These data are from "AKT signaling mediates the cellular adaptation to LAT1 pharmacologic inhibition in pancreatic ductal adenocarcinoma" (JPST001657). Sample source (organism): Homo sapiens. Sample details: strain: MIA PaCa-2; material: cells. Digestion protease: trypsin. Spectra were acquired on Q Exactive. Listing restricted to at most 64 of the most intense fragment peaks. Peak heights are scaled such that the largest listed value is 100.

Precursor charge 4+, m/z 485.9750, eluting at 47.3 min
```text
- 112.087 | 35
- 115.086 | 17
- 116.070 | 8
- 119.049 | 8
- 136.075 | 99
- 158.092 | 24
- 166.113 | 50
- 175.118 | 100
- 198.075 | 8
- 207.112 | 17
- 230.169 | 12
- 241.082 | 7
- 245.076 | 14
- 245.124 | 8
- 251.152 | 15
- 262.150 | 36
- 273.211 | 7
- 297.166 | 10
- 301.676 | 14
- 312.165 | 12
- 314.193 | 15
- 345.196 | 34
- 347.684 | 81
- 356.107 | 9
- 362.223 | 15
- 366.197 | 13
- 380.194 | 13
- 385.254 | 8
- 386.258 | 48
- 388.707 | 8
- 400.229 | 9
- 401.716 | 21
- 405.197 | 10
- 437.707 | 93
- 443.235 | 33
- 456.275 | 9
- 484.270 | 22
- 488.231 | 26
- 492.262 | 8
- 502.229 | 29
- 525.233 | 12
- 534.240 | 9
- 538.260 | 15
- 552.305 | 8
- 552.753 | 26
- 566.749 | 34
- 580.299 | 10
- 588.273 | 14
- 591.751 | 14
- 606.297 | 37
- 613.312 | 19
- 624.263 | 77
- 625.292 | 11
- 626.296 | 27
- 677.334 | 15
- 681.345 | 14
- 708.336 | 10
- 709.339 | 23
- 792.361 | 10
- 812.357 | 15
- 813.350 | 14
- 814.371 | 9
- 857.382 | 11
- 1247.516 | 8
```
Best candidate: (tmt)-DREEDEEDAYERR
Probability correct: 0.99
Other possibilities: none
Modified residues: a TMT 6/10/11-plex tag on the N-terminus
Calculated mass: 1939.8711 Da
Matched intensity: 65%
Backbone bonds with an ion: 10 of 12
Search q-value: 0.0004
Source protein: RNA-binding protein 25 (RBM25, P49756)
Protein's organism: Homo sapiens
Observed mass: 1939.871 Da
Peak identities:
175.118  y1
166.113  y2^2
312.165  y4^2
347.684  y5^2
405.197  y6^2
534.240  y8^2
591.751  y9^2
345.196  b1
251.152  b2^2
380.194  b4^2
437.707  b5^2
502.229  b6^2
566.749  b7^2
1247.516  b8
624.263  b8^2
158.092  y1-17
314.193  y2-17
443.235  y3-17
606.297  y4-17
677.334  y5-17
792.361  y6-17
525.233  y8-18^2
484.270  b2-17
613.312  b3-17
857.382  b5-17
245.076  int ED
112.087  Imm-R-17
136.075  Imm-Y
230.169  tag ion